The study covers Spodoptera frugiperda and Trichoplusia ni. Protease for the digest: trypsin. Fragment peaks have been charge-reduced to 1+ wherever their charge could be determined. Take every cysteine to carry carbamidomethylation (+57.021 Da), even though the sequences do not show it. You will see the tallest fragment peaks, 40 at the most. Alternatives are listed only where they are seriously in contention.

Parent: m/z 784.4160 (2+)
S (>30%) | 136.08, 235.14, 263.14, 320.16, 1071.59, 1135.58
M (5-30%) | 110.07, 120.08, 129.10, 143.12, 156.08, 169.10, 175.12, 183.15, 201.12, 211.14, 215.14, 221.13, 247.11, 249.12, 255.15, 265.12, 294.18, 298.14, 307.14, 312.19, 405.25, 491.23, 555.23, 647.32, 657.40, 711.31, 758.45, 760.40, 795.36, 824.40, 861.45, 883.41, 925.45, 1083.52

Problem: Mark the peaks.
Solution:
y2	307.14
y4	555.23
y6	711.31
y7	824.40
y8	925.45
y10	1135.58
b2	263.14
b3	320.16
y1-18	129.10
y4-64	491.23
y6-64	647.32
y7-64	760.40
y8-64	861.45
y10-64	1071.59
a2	235.14
internal IP-28	183.15
internal VT	201.12
internal IP	211.14
internal LT	215.14
internal PLT-18	294.18
internal PLT	312.19
immonium Y	136.08

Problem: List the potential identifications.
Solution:
1) YVGIPLTIGVTM(ox)CK - 0.99

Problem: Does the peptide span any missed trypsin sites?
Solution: Zero missed sites.

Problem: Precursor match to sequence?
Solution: Referenced to the computed m/z of 784.4148, the error is +1.6 ppm.

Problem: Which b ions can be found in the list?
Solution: b2 and b3.

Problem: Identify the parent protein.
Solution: Dehydrogenase/reductase SDR family protein 7-like (LOC118267318, A0A2H1X2R5, Spodoptera frugiperda), residues 20 to 33.